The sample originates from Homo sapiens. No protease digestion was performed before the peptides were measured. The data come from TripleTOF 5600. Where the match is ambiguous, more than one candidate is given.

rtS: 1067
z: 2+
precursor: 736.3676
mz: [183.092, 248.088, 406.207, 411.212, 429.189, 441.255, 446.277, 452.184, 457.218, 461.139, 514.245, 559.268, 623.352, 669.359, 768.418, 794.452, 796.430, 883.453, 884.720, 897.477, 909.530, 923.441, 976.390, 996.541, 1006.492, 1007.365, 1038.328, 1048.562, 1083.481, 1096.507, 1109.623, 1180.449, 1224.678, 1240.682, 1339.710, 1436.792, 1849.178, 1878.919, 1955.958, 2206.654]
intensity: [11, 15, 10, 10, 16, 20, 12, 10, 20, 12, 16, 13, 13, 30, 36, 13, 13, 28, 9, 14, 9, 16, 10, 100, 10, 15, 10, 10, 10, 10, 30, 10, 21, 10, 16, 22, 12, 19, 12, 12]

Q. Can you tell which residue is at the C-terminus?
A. N = asparagine.

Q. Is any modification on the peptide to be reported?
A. The answer is no.

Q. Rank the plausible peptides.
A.
- SPQKVEVDIIDDN, probability 99%

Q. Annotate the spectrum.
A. b9 at 996.54, b7 at 768.42, b6 at 669.36, b10 at 1109.62, b8 at 883.45, b4 at 441.26, y2 at 248.09

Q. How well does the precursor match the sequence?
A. A theoretical m/z of 736.3674 puts the error at +0.3 ppm.

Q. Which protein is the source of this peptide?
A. Interferon alpha/beta receptor 1 (IFNAR1, P17181), residues 32 to 44.

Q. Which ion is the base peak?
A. The peak at m/z 996.541 comes from b9, that is, the first 9 residues (SPQKVEVDI), charge 1+.

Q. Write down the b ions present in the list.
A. b4, b6, b7, b8, b9 and b10.